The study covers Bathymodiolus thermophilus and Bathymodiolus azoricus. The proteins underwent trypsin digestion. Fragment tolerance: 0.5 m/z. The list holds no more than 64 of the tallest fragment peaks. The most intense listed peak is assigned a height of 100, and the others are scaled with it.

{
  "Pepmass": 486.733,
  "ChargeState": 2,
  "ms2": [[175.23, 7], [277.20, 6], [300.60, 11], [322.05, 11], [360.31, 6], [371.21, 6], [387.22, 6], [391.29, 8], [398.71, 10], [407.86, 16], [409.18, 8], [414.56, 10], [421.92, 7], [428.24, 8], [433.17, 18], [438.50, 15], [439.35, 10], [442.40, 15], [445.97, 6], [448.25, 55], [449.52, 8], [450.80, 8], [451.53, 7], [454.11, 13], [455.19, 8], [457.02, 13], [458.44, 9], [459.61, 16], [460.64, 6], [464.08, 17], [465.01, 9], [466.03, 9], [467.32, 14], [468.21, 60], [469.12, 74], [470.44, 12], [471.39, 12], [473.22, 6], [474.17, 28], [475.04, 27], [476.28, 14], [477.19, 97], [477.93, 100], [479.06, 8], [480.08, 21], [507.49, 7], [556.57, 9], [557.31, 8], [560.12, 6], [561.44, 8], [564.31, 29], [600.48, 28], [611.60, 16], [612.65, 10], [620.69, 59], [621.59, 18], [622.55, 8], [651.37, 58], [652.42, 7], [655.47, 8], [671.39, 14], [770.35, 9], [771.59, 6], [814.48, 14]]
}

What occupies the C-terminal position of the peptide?
Arginine, R.

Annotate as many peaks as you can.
[(175.23, "y1 +R"), (360.31, "y3 +NA"), (507.49, "y4 +F"), (564.31, "y5 +G"), (651.37, "y6 +S"), (814.48, "y7 +Y"), (407.86, "y7^2"), (322.05, "b3 +TGY"), (409.18, "b4 +S"), (466.03, "b5 +G"), (391.29, "b4-H2O"), (448.25, "b5-H2O"), (477.93, "parent-H2O^2"), (652.42, "y6 13C")]

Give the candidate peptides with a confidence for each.
TGYSGFNAR
Chance of being right: 98%

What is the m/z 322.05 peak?
The peak at m/z 322.05 comes from b3, that is, the first 3 residues (TGY), charge 1+.